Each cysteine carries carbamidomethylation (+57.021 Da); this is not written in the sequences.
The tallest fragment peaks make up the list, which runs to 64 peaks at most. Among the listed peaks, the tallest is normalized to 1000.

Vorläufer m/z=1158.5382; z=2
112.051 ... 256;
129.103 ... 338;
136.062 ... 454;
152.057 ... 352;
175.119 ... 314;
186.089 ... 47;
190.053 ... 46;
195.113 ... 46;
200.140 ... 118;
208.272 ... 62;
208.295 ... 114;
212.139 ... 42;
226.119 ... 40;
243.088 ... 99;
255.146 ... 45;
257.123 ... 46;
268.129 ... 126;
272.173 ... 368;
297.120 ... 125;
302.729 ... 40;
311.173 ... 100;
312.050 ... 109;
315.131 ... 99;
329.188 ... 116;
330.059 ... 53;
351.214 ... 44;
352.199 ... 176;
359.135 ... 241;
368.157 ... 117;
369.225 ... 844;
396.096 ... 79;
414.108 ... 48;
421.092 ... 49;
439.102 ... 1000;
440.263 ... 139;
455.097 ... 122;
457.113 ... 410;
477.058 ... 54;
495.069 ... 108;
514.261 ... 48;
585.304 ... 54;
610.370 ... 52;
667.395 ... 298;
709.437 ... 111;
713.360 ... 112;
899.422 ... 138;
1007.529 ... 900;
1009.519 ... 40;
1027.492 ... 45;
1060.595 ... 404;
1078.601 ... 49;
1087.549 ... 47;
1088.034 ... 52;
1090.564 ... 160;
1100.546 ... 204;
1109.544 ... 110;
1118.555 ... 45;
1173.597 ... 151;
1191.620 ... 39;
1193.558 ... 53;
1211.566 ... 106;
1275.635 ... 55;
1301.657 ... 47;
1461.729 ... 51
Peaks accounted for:
175.119  y1 +R
272.173  y2 +P
369.225  y3 +P
440.263  y4 +A
610.370  y6 +GL
667.395  y7 +G
1007.529  y10 +PNE
200.140  b2 +AK
329.188  b3 +E
514.261  b5 +GQ
585.304  b6 +A
713.360  b7 +Q
899.422  b9 +GE
1027.492  b11 +GA
255.146  y2-NH3
351.214  y3-H2O
352.199  y3-NH3
1090.564  y11-H3PO4
1191.620  y12-H3PO4
311.173  b3-H2O
1211.566  b13-H3PO4
1109.544  parent-H3PO4++
186.089  internal-GQ
195.113  internal-PP
257.123  internal-GQA
297.120  internal-EGQ-H2O
315.131  internal-EGQ
Assignment: AKEGQAQGEGATT[+79.9663]PNEGGLAPPR
Estimated confidence: 95%
Could also be: nothing close
PTMs: phosphorylation on T13
Theoretical neutral mass: 2315.0543 Da
Matched intensity: 45%
Cleavages seen: 14 of 22
Observed mass: 2315.062 Da

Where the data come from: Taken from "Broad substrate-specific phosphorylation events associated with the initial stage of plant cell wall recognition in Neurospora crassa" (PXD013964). This one is from Neurospora crassa. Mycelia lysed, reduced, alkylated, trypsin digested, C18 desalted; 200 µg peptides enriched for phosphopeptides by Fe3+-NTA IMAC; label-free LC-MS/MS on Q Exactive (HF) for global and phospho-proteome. Sample details: strain: FGSC 2489; genotype: wild type; medium: Vogel's salts, pre-grown on 2% sucrose; treatment: no carbon; time: 1 hour; extract: IMAC phosphopeptide enrichment.